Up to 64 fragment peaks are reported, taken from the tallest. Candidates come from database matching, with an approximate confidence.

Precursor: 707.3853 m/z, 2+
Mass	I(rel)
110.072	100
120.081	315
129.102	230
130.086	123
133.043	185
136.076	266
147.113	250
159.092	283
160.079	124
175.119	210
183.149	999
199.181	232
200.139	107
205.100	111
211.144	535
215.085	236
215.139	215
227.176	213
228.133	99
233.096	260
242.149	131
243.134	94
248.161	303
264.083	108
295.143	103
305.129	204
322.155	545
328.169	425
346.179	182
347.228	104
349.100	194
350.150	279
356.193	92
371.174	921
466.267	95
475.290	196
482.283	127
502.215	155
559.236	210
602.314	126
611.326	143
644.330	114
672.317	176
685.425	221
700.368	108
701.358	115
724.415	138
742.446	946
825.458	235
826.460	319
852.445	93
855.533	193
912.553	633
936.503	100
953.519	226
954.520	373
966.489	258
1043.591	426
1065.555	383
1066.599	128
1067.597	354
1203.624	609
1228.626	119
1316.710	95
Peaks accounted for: 147.113 (y1); 248.161 (y2); 347.228 (y3); 475.290 (y5); 685.425 (y7); 742.446 (y8); 855.533 (y9); 912.553 (y10); 1043.591 (y11); 1203.624 (y12); 602.314 (y12 2+); 1316.710 (y13); 211.144 (b2); 371.174 (b3); 502.215 (b4); 559.236 (b5); 672.317 (b6); 129.102 (y1-H2O); 130.086 (y1-NH3); 183.149 (a2); 644.330 (a6); 228.133 (GIG internal); 242.149 (IGA internal); 349.100 (C[Carbamidomethyl]MG internal); 133.043 (immonium C(cam))
What it could be:
1. PLC[Carbamidomethyl]MGIGPIGAVTK (99%)
Modifications: carbamidomethylation on C3; Precursor error: +2.9 ppm; Matched intensity: 50%; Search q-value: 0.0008; Protein: Acetyl-CoA acetyltransferase (PSYICH_LOCUS11984, A0A9P0D4J6); Location: 282-295; Measured neutral mass: 1412.756 Da; Order not fixed by the main ion series: P8-I9, G10-A11

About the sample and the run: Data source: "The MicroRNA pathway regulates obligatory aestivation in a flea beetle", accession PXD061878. The sample comes from Psylliodes chrysocephalus. Protein cleavage by trypsin. How were the spectra acquired? On Q Exactive, using HCD.